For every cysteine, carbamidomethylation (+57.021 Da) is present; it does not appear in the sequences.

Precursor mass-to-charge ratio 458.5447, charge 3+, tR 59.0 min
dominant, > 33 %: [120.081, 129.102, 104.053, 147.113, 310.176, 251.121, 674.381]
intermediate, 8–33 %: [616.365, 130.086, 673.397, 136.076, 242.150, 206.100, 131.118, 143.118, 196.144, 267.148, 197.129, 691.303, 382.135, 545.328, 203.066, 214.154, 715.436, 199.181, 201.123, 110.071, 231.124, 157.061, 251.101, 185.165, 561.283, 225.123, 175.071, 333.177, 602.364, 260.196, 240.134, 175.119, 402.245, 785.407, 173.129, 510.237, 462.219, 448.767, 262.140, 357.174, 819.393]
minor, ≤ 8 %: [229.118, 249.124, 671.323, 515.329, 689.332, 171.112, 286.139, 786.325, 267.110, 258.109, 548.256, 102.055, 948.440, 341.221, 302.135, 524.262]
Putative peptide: MFFEKHEDYK (prob. 0.99)
Chemical formula: C64H88N14O18S
Monoisotopic mass: 1372.6122 Da
Precursor error: +0.1 ppm
Explained intensity: 45%
Cleavages seen: 6 of 9
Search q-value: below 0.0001
Residues the ladder does not order: M1-F2, H6-D8
Peak assignments:
| m/z | ion |
|---|---|
| 147.113 | y1 +K |
| 310.176 | y2 +Y |
| 691.303 | y5 +HED |
| 819.393 | y6 +K |
| 948.440 | y7 +E |
| 548.256 | y8 2+ +F |
| 129.102 | y1-H2O |
| 130.086 | y1-NH3 |
| 251.121 | a2 |
| 382.135 | internal HED |
| 102.055 | immonium E |
| 104.053 | immonium M |
| 110.071 | immonium H |
| 120.081 | immonium F |
| 136.076 | immonium Y |
Probable second peptide in the scan: QIASLVQR, charge 2, m/z 457.77; its peaks: y1 175.119, b2 242.150, y3 402.245, y4 515.329, y5 602.364, y6 673.397

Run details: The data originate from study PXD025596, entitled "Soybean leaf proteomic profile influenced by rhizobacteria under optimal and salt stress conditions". The sample analysed here came from Glycine max. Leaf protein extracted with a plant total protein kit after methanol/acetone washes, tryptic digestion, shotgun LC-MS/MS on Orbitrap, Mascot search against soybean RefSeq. Sample conditions: material: leaf; setting: growth chamber, vermiculite; time: 28 days after planting. Protein digestion was performed with trypsin. The instrument was Q Exactive HF.